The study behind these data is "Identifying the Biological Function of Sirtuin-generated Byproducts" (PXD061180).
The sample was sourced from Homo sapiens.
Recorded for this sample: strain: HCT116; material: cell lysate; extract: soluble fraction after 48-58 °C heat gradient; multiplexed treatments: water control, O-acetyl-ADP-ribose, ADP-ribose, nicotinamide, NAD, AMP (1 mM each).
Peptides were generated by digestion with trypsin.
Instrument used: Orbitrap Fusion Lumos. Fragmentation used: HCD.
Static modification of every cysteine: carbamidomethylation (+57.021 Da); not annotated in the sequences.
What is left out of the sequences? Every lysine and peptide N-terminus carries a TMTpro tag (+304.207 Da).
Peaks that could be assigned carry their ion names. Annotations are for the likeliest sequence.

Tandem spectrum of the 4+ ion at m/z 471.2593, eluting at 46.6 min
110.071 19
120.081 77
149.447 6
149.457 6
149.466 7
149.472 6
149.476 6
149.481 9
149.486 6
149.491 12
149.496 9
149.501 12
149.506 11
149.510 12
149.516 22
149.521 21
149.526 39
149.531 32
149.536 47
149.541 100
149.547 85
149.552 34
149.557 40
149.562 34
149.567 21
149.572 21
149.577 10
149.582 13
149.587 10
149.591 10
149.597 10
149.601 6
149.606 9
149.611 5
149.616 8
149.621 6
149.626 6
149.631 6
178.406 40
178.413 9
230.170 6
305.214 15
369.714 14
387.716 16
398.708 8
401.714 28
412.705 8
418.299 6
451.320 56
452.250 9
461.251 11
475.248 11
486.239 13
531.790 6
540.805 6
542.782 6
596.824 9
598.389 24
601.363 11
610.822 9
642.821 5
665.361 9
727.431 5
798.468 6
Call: no peptide assigned